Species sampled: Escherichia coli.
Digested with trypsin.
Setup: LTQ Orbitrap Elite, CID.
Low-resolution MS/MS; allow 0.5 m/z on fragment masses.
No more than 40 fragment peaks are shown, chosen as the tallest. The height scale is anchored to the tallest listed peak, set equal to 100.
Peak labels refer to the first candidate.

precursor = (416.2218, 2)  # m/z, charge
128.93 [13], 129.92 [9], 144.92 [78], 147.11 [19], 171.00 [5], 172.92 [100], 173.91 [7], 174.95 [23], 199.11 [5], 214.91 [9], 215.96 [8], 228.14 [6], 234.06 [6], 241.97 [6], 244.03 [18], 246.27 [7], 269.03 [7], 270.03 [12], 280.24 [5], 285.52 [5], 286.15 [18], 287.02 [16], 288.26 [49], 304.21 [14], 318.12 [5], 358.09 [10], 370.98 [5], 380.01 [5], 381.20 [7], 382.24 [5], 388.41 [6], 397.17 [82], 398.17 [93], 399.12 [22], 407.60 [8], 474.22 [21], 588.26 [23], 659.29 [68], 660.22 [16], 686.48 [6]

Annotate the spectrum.
174.95  y1
304.21  y2
474.22  y4
588.26  y5
659.29  y6
172.92  b2
244.03  b3
358.09  b4
397.17  b5-H2O
144.92  a2
660.22  y6 13C

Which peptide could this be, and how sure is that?
TAANGIER
Confidence in the match: secure